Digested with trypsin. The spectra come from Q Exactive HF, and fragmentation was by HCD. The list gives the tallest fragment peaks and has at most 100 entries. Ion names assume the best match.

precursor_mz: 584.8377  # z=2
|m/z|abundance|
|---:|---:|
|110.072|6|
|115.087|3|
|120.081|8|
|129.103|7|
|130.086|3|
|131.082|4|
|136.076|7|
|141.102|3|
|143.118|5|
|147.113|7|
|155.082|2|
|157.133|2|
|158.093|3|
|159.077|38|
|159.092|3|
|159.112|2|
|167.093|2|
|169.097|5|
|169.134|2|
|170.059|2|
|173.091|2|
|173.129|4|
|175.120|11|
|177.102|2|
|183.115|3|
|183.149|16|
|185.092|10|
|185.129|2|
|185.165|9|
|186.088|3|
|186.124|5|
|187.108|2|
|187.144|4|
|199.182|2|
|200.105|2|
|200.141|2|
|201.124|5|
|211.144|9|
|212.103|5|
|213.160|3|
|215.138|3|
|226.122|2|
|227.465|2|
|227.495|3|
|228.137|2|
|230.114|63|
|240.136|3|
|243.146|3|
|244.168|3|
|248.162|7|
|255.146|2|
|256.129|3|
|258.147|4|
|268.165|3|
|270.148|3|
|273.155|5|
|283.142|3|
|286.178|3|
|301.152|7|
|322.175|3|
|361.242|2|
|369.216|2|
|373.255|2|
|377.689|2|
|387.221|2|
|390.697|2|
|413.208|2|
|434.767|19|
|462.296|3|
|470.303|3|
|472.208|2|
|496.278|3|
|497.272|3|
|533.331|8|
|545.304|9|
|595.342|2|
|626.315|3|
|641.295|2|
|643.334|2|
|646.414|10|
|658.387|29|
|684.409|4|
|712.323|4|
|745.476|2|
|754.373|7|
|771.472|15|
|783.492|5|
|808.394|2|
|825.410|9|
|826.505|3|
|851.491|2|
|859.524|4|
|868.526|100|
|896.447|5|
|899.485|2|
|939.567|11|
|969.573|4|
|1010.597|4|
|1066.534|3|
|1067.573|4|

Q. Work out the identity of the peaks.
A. 175.120 (y1), 373.255 (y3), 545.304 (y4), 658.387 (y5), 771.472 (y6), 868.526 (y7), 434.767 (y7(2+)), 939.567 (y8), 1010.597 (y9), 159.077 (b2), 230.114 (b3), 301.152 (b4), 158.093 (y1-NH3), 851.491 (y7-NH3), 212.103 (b3-H2O), 283.142 (b4-H2O), 131.082 (a2), 273.155 (a4), 141.102 (internal AP-CO), 169.097 (internal AP), 183.149 (internal PI-CO), 200.105 (internal GAA), 211.144 (internal PI), 240.136 (internal AAP), 496.278 (internal PIID[Carbamidomethyl]), 595.342 (internal PIID[Carbamidomethyl]V)

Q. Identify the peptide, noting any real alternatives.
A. TGAAPIID[Carbamidomethyl]VVR - strong

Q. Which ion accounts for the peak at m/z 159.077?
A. Identity of m/z 159.077: b2 - the first 2 residues (TG), charge 1+.

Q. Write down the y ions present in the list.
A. y1, y3, y4, y5, y6, y7, y8 and y9.

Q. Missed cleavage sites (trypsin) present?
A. None.